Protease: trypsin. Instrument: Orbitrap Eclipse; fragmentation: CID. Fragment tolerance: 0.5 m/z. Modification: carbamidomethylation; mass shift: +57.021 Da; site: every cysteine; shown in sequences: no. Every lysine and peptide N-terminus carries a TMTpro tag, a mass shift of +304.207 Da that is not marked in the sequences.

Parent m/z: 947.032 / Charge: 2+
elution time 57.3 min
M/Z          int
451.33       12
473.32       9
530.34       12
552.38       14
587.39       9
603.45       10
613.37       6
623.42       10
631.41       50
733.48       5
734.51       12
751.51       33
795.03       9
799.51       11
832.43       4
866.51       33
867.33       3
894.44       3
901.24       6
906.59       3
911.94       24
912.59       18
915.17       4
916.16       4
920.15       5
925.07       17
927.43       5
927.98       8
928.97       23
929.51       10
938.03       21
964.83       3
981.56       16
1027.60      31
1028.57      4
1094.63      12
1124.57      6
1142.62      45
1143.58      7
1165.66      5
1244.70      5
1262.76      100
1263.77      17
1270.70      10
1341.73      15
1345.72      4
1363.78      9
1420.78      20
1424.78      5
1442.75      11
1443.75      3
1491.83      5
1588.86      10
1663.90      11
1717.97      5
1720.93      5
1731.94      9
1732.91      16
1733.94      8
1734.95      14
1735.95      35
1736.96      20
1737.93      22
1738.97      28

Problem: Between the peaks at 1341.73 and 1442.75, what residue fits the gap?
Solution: The gap equals 101.02 and corresponds to threonine (T), which has a residue mass of 101.05.

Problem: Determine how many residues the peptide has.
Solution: Length: 13 residues.

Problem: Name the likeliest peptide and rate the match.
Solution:
1) PAGTPALDDQATK, probability 0.99

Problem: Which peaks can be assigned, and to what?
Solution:
ion	m/z
y1	451.33
y2	552.38
y3	623.42
y4	751.51
y5	866.51
y6	981.56
y7	1094.63
y8	1165.66
y9	1262.76
y10	1363.78
y11	1420.78
y12	1491.83
b2	473.32
b3	530.34
b4	631.41
b6	799.51
b7	912.59
b8	1027.60
b9	1142.62
b10	1270.70
b11	1341.73
b12	1442.75
y4-H2O	733.48
y4-NH3	734.51
y9-H2O	1244.70
y10-H2O	1345.72
b4-H2O	613.37
b7-H2O	894.44
b9-H2O	1124.57
b12-H2O	1424.78
a4	603.45
precursor-H2O^2	938.03
y5 M+1	867.33
b8 M+1	1028.57
b9 M+1	1143.58
y9 M+1	1263.77
b12 M+1	1443.75

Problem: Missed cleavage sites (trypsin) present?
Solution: None present.